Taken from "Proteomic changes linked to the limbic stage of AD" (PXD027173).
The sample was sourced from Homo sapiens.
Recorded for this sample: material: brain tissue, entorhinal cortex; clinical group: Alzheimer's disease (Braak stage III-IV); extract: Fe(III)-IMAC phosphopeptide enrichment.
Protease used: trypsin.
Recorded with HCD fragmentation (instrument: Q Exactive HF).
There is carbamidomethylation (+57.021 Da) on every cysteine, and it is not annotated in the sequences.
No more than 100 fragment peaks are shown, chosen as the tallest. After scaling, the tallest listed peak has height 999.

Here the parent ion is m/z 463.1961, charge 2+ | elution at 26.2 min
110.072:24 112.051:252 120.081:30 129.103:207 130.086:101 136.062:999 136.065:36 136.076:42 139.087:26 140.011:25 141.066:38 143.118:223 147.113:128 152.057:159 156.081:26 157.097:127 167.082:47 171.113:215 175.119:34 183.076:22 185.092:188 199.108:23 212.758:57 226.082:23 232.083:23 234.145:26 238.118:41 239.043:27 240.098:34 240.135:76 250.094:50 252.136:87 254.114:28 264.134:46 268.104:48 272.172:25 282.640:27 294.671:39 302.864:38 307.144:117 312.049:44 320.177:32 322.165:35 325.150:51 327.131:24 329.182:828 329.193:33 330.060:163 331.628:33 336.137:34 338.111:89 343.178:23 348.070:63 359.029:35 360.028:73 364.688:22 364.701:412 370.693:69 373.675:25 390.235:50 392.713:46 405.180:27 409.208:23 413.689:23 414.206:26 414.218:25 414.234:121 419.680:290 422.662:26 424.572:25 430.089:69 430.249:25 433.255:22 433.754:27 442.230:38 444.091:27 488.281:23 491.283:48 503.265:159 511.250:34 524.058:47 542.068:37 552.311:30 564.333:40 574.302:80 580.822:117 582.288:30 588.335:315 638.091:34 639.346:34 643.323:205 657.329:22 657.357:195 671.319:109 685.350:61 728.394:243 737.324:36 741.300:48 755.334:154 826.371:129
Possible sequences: {"SPS[Phospho]APVCK": 0.99}
Modified residues: phosphorylation on S3; Elemental formula: C35H61N10O15PS; Monoisotopic mass: 924.3776 Da; From protein: Protein FAM117B (FAM117B, Q6P1L5); Species: Homo sapiens; Observed mass: 924.378 Da; Residues whose order the peaks leave open: P5-V6
Assignments:
- y1-H2O, 129.103
- y1-NH3, 130.086
- y1, 147.113
- a2, 157.097
- b2-H2O, 167.082
- b2, 185.092
- y4++, 252.136
- b3-H3PO4, 254.114
- y2, 307.144
- y6-H3PO4++, 322.165
- b4-H3PO4, 325.150
- y7-H3PO4++, 370.693
- p-H3PO4++, 414.206
- y7++, 419.680
- y4, 503.265
- y5, 574.302
- y6-H3PO4, 643.323
- y6, 741.300